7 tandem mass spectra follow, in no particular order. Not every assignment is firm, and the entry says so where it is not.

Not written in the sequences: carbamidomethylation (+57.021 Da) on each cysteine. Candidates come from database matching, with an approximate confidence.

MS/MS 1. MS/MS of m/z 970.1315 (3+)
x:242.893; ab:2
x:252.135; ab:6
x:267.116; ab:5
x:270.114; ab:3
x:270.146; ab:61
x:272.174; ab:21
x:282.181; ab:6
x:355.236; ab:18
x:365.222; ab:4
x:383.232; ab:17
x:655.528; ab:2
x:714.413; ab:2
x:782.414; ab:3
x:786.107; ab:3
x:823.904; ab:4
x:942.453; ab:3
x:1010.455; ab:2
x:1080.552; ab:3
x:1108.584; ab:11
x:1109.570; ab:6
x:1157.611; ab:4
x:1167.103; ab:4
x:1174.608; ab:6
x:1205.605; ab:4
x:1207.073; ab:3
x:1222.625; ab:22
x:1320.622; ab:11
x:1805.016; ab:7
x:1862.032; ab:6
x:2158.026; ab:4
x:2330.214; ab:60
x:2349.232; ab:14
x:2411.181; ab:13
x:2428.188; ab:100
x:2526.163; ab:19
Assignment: TPAIPTAVNLADSRT[Phospho]PAAAAAMNLAS[Phospho]PR
Probability correct: 30%
Close rivals: TPAIPTAVNLADS[Phospho]RTPAAAAAMNLAS[Phospho]PR, probability 25%
These differ only in where the modification sits.
Interpreted peaks (best match): {"252.135": "b3-H2O+", "270.146": "b3+", "272.174": "y2+", "282.181": "internal PAI", "355.236": "a4+", "365.222": "b4-H2O+", "383.232": "b4+", "823.904": "y16-H3PO4++", "1010.455": "y9+", "1320.622": "y13+", "2428.188": "y24-H3PO4+", "2526.163": "y24+"}

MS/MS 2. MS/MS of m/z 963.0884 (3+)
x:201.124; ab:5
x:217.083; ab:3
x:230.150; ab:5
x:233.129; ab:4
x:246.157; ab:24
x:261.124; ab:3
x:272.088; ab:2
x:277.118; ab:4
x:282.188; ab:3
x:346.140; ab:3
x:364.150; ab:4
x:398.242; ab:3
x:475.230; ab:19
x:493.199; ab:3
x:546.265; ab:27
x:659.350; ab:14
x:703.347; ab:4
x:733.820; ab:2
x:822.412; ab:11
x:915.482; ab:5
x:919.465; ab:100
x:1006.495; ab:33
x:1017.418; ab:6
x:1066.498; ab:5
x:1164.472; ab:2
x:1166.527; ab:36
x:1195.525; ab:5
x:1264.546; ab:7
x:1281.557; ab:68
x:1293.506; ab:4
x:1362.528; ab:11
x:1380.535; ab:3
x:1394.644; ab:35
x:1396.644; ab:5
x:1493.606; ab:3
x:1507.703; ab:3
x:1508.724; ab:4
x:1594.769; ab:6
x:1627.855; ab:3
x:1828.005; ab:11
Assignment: TKS[Phospho]VSSMSEFESLLDCSPYLAGGDAR
Probability correct: 25%
Close rivals: TKSVS[Phospho]SMSEFESLLDCSPYLAGGDAR, probability 25%; TKSVSSMS[Phospho]EFESLLDCSPYLAGGDAR, probability 25%; TKSVSS[Phospho]MSEFESLLDCSPYLAGGDAR, probability 20%
These differ only in where the modification sits.
Interpreted peaks (best match): {"201.124": "internal SL", "217.083": "internal SE", "230.150": "b2+", "233.129": "internal PY-CO", "246.157": "y2+", "261.124": "internal PY", "277.118": "internal EF", "346.140": "internal SEF-H2O", "364.150": "internal SEF", "398.242": "b4-H3PO4+", "475.230": "y5+", "546.265": "y6+", "659.350": "y7+", "703.347": "b7-H3PO4+", "822.412": "y8+", "919.465": "y9+", "1006.495": "y10+", "1066.498": "b10-H3PO4+", "1164.472": "b10+", "1166.527": "y11+", "1195.525": "b11-H3PO4+", "1264.546": "y12-NH3+", "1281.557": "y12+", "1293.506": "b11+", "1362.528": "b12-H2O+", "1380.535": "b12+", "1394.644": "y13+", "1493.606": "b13+", "1507.703": "y14+", "1508.724": "b14-H3PO4+", "1594.769": "y15+"}

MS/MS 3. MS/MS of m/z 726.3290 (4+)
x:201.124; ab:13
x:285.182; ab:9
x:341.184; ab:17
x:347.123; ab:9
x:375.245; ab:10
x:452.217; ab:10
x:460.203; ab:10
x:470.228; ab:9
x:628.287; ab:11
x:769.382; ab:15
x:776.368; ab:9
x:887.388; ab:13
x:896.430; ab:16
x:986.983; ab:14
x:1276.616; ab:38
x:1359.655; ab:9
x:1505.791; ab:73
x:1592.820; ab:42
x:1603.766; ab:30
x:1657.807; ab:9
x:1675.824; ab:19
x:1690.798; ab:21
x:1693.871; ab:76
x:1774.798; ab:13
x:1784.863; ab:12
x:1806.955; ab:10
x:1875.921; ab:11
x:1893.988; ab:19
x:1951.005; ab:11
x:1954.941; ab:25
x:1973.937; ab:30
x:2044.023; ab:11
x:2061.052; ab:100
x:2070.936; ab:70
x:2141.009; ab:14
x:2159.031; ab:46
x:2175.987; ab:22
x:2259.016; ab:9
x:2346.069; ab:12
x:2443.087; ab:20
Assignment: LSSGDPSTSPSLSQTT[Phospho]PSKDTDDQSRK
Probability correct: 65%
Close rivals: LSSGDPSTSPSLSQT[Phospho]TPSKDTDDQSRK, probability 10%; LSSGDPSTSPSLS[Phospho]QTTPSKDTDDQSRK, probability 10%
These differ only in where the modification sits.
Interpreted peaks (best match): {"201.124": "b2+", "347.123": "internal SSGD", "460.203": "b5+", "470.228": "internal PSTSP", "887.388": "y15++", "986.983": "y18-H3PO4++", "1276.616": "y11+", "1359.655": "y12-H3PO4+", "1875.921": "y17-H3PO4+", "2070.936": "y18+", "2259.016": "y20+", "2346.069": "y21+", "2443.087": "y22+"}

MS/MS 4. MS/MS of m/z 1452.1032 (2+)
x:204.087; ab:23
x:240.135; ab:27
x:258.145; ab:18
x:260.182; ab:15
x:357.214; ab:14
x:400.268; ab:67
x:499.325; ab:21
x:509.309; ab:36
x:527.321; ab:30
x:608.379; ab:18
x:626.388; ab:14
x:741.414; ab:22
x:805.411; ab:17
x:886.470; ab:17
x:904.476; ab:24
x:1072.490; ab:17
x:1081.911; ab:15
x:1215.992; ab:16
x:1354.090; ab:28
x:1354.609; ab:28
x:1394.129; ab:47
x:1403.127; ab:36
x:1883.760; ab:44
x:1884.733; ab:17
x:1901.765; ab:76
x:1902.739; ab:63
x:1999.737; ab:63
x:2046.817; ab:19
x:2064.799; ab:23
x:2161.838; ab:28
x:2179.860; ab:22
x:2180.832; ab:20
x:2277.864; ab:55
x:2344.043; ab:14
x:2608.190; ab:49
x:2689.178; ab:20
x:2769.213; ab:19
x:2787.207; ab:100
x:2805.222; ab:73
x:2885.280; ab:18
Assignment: GSLVGLVDYPDDEEEDEEEESS[Phospho]PRK
Probability correct: 85%
Close rivals: -
Modifications: phosphorylation on S22
Chemical formula: C117H180N29O55P
Calculated mass: 2902.1917 Da
Mass error: +0.0 ppm
Bond coverage: 7 of 24
Interpreted peaks: {"240.135": "b3-H2O+", "258.145": "b3+", "357.214": "b4+", "400.268": "y3+", "499.325": "a6+", "509.309": "b6-H2O+", "527.321": "b6+", "608.379": "b7-H2O+", "626.388": "b7+", "741.414": "b8+", "886.470": "b9-H2O+", "904.476": "b9+", "1072.490": "y9-H3PO4+", "1081.911": "y17++", "1403.127": "prec-H3PO4++", "1901.765": "y16-H3PO4+", "1999.737": "y16+", "2064.799": "y17-H3PO4+", "2179.860": "y18-H3PO4+"}

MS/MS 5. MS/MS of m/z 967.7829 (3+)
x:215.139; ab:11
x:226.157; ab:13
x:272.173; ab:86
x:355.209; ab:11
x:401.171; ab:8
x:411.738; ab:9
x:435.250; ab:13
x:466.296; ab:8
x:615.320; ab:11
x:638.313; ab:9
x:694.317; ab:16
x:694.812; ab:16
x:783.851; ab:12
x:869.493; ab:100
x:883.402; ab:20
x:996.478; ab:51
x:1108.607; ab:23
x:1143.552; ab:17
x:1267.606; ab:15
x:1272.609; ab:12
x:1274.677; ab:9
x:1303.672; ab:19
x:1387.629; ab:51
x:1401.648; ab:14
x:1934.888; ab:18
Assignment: KPPEADMNIFEDIGDYVPSTTKT[Phospho]PR
Probability correct: 80%
Close rivals: -
Interpreted peaks: {"226.157": "b2+", "272.173": "y2+", "355.209": "y3-H3PO4+", "401.171": "internal DIGD", "435.250": "y8-H3PO4++", "638.313": "b6+", "694.317": "b12++", "869.493": "y8-H3PO4+", "883.402": "b8+", "996.478": "b9+", "1143.552": "b10+", "1272.609": "b11+", "1303.672": "y12-H3PO4+", "1387.629": "b12+", "1401.648": "y12+", "1934.888": "b17+"}

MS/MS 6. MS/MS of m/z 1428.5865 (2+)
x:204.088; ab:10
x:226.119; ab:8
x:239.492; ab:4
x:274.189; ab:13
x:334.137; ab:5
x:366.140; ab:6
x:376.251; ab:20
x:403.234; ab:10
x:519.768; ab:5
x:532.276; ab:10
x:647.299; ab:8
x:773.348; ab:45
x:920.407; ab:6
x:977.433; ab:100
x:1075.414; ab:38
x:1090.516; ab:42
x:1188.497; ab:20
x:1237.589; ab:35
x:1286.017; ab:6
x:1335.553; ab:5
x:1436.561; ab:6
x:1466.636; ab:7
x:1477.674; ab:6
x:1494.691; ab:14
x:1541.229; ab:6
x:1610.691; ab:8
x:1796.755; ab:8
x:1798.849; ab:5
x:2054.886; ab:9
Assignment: AVFGESGGGGGSGEDEQFLGFGS[Phospho]DEEVR
Probability correct: 90%
Close rivals: -
Modifications: phosphorylation on S23
Chemical formula: C117H171N32O50P
Calculated mass: 2855.1559 Da
Mass error: +0.9 ppm
Bond coverage: 7 of 27
Interpreted peaks: {"274.189": "y2+", "403.234": "y3+", "532.276": "y4+", "647.299": "y5+", "773.348": "y7-H3PO4+", "920.407": "y8-H3PO4+", "977.433": "y9-H3PO4+", "1075.414": "y9+", "1090.516": "y10-H3PO4+", "1188.497": "y10+", "1237.589": "y11-H3PO4+", "1335.553": "y11+", "1494.691": "y13-H3PO4+"}

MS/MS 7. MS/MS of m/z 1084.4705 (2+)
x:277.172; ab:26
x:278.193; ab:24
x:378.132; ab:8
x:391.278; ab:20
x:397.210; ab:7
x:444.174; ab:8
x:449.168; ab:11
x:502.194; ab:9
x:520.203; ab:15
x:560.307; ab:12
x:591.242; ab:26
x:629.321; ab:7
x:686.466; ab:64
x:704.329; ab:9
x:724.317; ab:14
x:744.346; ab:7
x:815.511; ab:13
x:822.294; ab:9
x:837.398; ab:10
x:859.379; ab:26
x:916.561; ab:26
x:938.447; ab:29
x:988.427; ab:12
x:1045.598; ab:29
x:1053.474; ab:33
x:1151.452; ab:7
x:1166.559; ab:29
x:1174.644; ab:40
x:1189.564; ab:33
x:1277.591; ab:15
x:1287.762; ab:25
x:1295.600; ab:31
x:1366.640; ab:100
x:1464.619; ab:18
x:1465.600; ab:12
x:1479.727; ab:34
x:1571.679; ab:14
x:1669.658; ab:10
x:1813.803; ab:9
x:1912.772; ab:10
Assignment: AAFDDAIAELDTLS[Phospho]EESYK
Probability correct: 95%
Close rivals: AAFDDAIAELDTLSEES[Phospho]YK, probability 5%
These differ only in where the modification sits.
Modifications: phosphorylation on S14
Chemical formula: C91H139N20O39P
Calculated mass: 2166.9246 Da
Mass error: +0.9 ppm
Bond coverage: 6 of 18
Interpreted peaks (best match): {"378.132": "internal FDD", "397.210": "y3+", "449.168": "internal AFDD", "502.194": "b5-H2O+", "520.203": "b5+", "591.242": "b6+", "704.329": "b7+", "724.317": "y6-H3PO4+", "822.294": "y6+", "837.398": "y7-H3PO4+", "938.447": "y8-H3PO4+", "1053.474": "y9-H3PO4+", "1151.452": "y9+", "1166.559": "y10-H3PO4+", "1295.600": "y11-H3PO4+", "1366.640": "y12-H3PO4+", "1464.619": "y12+", "1479.727": "y13-H3PO4+"}

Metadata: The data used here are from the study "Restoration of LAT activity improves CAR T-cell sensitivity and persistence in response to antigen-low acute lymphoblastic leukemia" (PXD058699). Organism(s): Homo sapiens. The protease here was trypsin. Instrument | Q Exactive HF-X. Fragment m/z values are singly charged equivalents where a charge could be assigned, and as recorded otherwise.